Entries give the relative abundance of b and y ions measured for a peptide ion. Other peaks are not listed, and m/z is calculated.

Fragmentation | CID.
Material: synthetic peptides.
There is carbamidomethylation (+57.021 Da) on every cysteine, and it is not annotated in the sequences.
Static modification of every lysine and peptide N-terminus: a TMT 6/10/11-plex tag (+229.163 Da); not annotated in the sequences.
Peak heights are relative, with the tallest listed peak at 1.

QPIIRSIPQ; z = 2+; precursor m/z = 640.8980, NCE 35
923.567[1.00] [y8] 568.366[0.73] [b3] 358.229[0.44] [b1] 924.583[0.35] [b6] 519.337[0.24] [b7^2+]
1037.667[0.16] [b7] 244.129[0.15] [y2] 462.287[0.12] [y8^2+] 419.279[0.10] [b5^2+] 681.450[0.05] [b4]
357.213[0.04] [y3] 600.346[0.04] [y5] 713.430[0.03] [y6] 455.282[0.02] [b2] 837.551[0.02] [b5]
444.245[0.01] [y4] 826.515[0.01] [y7] 1134.720[0.01] [b8]

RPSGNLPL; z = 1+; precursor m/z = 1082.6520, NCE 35
741.421[1.00] [b5] 854.505[0.96] [b6] 386.271[0.74] [b1] 697.388[0.72] [y7] 951.557[0.39] [b7]
627.378[0.20] [b4] 570.356[0.04] [b3] 483.324[0.02] [b2]

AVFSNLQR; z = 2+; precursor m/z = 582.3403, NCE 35
748.419[1.00] [b5] 764.405[0.75] [y6] 863.473[0.74] [y7] 861.503[0.67] [b6] 989.562[0.58] [b7]
400.276[0.51] [b2] 547.344[0.44] [b3] 301.207[0.43] [b1] 634.376[0.25] [b4] 617.337[0.23] [y5]
175.119[0.12] [y1] 416.262[0.06] [y3] 530.305[0.06] [y4] 382.706[0.05] [y6^2+] 303.178[0.04] [y2]

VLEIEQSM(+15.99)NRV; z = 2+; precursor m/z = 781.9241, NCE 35
750.356[1.00] [y6] 571.365[0.03] [b3] 723.385[0.03] [b10^2+] 813.492[0.03] [b5] 329.239[0.02] [b1]
1234.610[0.02] [y10] 442.323[0.01] [b2] 684.449[0.01] [b4] 992.483[0.01] [y8]

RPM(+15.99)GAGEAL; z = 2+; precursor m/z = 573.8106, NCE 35
472.745[1.00] [b7^2+] 517.262[0.51] [y6] 508.263[0.49] [b8^2+] 386.271[0.19] [b1] 761.350[0.15] [y8]
344.194[0.13] [b4^2+] 944.482[0.08] [b7] 203.139[0.05] [y2] 408.223[0.04] [b6^2+] 630.359[0.04] [b3]
460.240[0.03] [y5] 758.418[0.03] [b5] 1015.519[0.03] [b8] 379.713[0.02] [b5^2+] 815.440[0.02] [b6]
332.182[0.01] [y3]

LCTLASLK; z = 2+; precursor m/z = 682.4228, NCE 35
647.429[1.00] [y4] 1021.591[0.93] [y7] 576.392[0.84] [y3] 788.454[0.65] [b5] 376.276[0.59] [y1]
717.417[0.59] [b4] 604.333[0.46] [b3] 760.513[0.44] [y5] 861.561[0.42] [y6] 875.486[0.38] [b6]
343.254[0.36] [b1] 503.285[0.32] [b2] 489.360[0.31] [y2] 988.570[0.20] [b7]

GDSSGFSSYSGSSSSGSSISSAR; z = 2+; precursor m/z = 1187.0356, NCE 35
1971.853[1.00] [y21] 1169.539[0.91] [y13] 1256.571[0.87] [y14] 402.219[0.81] [b2] 780.373[0.63] [b6]
1593.699[0.49] [y17] 633.304[0.45] [b5] 867.405[0.44] [b7] 1025.486[0.43] [y11] 1117.500[0.39] [b9]
1419.635[0.37] [y15] 1506.667[0.37] [y16] 954.437[0.36] [b8] 1953.851[0.34] [b19] 938.454[0.32] [y10]
1348.585[0.26] [b12] 764.390[0.24] [y8] 1797.789[0.24] [y19] 576.283[0.22] [b4] 1112.518[0.22] [y12]
1261.553[0.22] [b11] 1204.532[0.20] [b10] 851.422[0.19] [y9] 1740.767[0.19] [y18] 489.251[0.18] [b3]
620.336[0.17] [y6] 1435.617[0.16] [b13] 1884.821[0.13] [y20] 420.220[0.12] [y4] 753.837[0.12] [y16^2+]
1522.650[0.10] [b14] 1609.682[0.10] [b15] 707.368[0.09] [y7] 1666.703[0.09] [b16] 1753.735[0.09] [b17]
1840.767[0.08] [b18] 533.304[0.06] [y5] 797.353[0.02] [y17^2+] 710.321[0.01] [y15^2+]

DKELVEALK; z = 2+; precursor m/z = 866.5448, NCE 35
694.450[1.00] [y8^2+] 788.508[0.27] [y5] 1172.693[0.19] [b6] 560.397[0.18] [y3] 376.276[0.17] [y1]
689.440[0.11] [y4] 831.498[0.11] [b3] 901.592[0.11] [y6] 1243.730[0.11] [b7] 1356.814[0.10] [b8]
944.582[0.09] [b4] 1043.650[0.09] [b5] 489.360[0.07] [y2] 622.369[0.07] [b7^2+] 586.850[0.05] [b6^2+]
678.911[0.05] [b8^2+] 702.455[0.04] [b2] 1030.635[0.04] [y7] 1387.892[0.04] [y8] 345.197[0.03] [b1]
472.794[0.02] [b4^2+]

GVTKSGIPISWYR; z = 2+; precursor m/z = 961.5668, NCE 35
821.430[1.00] [y6] 1101.703[0.92] [b7] 931.598[0.52] [b5] 988.619[0.47] [b6] 874.511[0.41] [b12^2+]
1078.568[0.39] [y9] 699.940[0.25] [b10^2+] 991.536[0.23] [y8] 844.566[0.20] [b4] 551.355[0.17] [b7^2+]
934.515[0.17] [y7] 1311.840[0.17] [b9] 1536.874[0.17] [y11] 1748.015[0.17] [b12] 611.294[0.14] [y4]
656.424[0.14] [b9^2+] 768.940[0.14] [y11^2+] 718.417[0.12] [y10^2+] 792.979[0.12] [b11^2+] 818.475[0.12] [y12^2+]
386.260[0.11] [b2] 524.262[0.08] [y3] 487.308[0.06] [b3] 494.813[0.06] [b6^2+] 1435.826[0.06] [y10]
1398.872[0.05] [b10] 287.192[0.03] [b1] 599.882[0.03] [b8^2+] 724.378[0.03] [y5] 1198.756[0.03] [b8]
1584.951[0.03] [b11] 1635.942[0.03] [y12]